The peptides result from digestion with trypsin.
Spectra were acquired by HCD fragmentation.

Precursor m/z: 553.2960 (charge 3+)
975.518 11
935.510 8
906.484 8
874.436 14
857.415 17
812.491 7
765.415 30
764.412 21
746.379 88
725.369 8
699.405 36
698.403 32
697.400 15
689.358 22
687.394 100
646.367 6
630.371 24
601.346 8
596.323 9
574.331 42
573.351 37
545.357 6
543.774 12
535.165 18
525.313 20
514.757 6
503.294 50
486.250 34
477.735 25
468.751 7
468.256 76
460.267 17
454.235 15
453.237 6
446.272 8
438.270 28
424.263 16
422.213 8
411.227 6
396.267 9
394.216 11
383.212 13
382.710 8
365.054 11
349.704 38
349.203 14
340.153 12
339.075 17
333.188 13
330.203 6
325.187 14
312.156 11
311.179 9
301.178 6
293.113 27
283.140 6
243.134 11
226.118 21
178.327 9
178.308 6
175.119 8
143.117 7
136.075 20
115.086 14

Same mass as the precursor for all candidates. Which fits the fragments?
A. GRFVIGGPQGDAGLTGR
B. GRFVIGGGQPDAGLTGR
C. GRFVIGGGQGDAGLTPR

Best fit: A

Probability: 99%
Fragment assignments:
| m/z | ion |
|---|---|
| 175.119 | y1 |
| 333.188 | y3 |
| 446.272 | y4 |
| 503.294 | y5 |
| 574.331 | y6 |
| 689.358 | y7 |
| 746.379 | y8 |
| 874.436 | y9 |
| 486.250 | y10^2 |
| 514.757 | y11^2 |
| 460.267 | b4 |
| 573.351 | b5 |
| 630.371 | b6 |
| 687.394 | b7 |
| 857.415 | y9-NH3 |
| 477.735 | y10-NH3^2 |
| 545.357 | a5 |
| 226.118 | int PQ |
| 283.140 | int GPQ |
| 325.187 | int IGGP |